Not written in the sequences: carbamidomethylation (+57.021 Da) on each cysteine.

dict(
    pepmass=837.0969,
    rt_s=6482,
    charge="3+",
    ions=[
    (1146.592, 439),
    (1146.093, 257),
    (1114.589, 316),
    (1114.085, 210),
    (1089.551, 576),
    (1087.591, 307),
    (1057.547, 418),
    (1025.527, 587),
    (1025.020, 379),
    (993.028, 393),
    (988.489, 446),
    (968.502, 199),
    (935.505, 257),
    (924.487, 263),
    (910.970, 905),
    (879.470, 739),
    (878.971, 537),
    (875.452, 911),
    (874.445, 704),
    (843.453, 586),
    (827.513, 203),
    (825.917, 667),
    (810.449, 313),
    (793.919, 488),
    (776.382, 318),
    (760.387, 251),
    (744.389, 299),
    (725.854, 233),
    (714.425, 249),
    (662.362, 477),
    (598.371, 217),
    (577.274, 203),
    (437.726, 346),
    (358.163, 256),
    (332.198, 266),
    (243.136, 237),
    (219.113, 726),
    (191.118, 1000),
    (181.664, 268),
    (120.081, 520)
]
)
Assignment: unidentified
Measured neutral mass: 2508.269 Da

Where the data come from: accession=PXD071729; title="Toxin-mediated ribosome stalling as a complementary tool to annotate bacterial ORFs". The sample material stems from Mycobacterium tuberculosis H37Rv. Peptides were generated by digestion with trypsin. Instrument | Orbitrap Eclipse.